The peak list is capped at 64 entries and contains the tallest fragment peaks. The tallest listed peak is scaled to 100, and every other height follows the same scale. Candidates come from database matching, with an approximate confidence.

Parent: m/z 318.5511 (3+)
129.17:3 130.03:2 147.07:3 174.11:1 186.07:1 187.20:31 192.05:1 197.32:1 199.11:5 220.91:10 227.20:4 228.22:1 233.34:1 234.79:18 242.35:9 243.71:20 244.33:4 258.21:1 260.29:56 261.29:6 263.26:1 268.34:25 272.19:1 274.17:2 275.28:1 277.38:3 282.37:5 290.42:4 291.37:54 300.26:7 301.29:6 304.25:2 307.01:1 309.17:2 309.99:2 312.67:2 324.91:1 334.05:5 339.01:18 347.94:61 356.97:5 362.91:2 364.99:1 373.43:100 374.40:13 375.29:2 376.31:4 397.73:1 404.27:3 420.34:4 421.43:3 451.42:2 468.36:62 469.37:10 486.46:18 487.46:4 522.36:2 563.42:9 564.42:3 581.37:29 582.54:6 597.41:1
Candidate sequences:
* ELPKLLLK | very low
* EKLPLLLK | very low
* EKLPLILK | very low
Labelled peaks for the first candidate:
| m/z | ion |
|---|---|
| 129.17 | y1-H2O |
| 187.20 | y3++ |
| 234.79 | b4++ |
| 242.35 | y2-H2O |
| 243.71 | y4++ |
| 260.29 | y2 |
| 291.37 | b5++ |
| 339.01 | b6-H2O++ |
| 347.94 | b6++ |
| 373.43 | y3 |
| 374.40 | y3 iso1 |
| 468.36 | b4 |
| 469.37 | b4 iso1 |
| 486.46 | y4 |
| 487.46 | y4 iso1 |
| 563.42 | b5-H2O |
| 581.37 | b5 |
| 582.54 | b5 iso1 |

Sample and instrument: Species in the dataset: Bathymodiolus thermophilus and Bathymodiolus azoricus. Digest: trypsin. MS2 resolution: low (0.5 m/z tolerance).